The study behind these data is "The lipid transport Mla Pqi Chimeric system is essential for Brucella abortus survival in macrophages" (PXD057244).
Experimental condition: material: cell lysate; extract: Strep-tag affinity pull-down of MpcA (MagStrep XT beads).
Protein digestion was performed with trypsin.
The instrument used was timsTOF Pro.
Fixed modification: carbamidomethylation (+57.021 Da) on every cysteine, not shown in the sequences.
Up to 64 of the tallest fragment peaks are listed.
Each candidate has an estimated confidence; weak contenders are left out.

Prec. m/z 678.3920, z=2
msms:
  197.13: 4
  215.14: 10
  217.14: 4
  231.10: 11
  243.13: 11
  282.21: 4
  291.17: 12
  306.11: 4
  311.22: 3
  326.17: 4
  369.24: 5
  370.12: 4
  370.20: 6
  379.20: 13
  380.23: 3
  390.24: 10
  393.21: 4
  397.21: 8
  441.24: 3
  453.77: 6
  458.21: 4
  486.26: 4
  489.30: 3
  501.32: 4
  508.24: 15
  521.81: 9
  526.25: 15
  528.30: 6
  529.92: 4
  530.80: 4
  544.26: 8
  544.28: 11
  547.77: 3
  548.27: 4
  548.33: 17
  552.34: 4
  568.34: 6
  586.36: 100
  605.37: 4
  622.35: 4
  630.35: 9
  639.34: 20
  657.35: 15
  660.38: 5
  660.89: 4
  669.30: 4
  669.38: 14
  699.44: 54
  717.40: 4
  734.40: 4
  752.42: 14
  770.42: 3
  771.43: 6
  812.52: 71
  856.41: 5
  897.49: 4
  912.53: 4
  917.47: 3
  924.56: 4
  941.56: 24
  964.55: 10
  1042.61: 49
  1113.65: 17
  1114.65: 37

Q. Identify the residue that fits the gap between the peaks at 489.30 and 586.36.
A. Delta = 97.06; match: proline (P) (residue mass 97.05).

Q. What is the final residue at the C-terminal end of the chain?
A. Lysine (K).

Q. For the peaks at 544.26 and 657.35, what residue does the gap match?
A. Observed difference: 113.09. Matching residue: leucine or isoleucine (L/I). Residue mass: 113.08.

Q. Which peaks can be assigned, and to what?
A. 197.13 -> PV internal | 215.14 -> a(2) | 231.10 -> TE internal | 243.13 -> b(2) | 291.17 -> y(3) | 390.24 -> y(4) | 397.21 -> b(4)-H2O | 489.30 -> y(5) | 521.81 -> y(10) 2+ | 526.25 -> b(5)-H2O | 544.26 -> b(5) | 548.33 -> y(11)-H2O 2+ | 568.34 -> y(6)-H2O | 586.36 -> y(6) | 605.37 -> y(12)-NH3 2+ | 639.34 -> b(6)-H2O | 657.35 -> b(6) | 669.38 -> precursor-H2O 2+ | 699.44 -> y(7) | 752.42 -> b(7)-H2O | 770.42 -> b(7) | 812.52 -> y(8) | 941.56 -> y(9) | 1042.61 -> y(10) | 1113.65 -> y(11)

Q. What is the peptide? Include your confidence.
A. ELATELLPVVSGK, firm, 99%

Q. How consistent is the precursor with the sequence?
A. Expected m/z 678.3927; deviation -1.0 ppm.

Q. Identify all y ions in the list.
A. y3, y4, y5, y6, y7, y8, y9, y10 and y11.

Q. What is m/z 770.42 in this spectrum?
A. For m/z 770.42, the assignment is b(7): the first 7 residues (ELATELL), charge 1+.

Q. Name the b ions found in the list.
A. b2, b5, b6 and b7.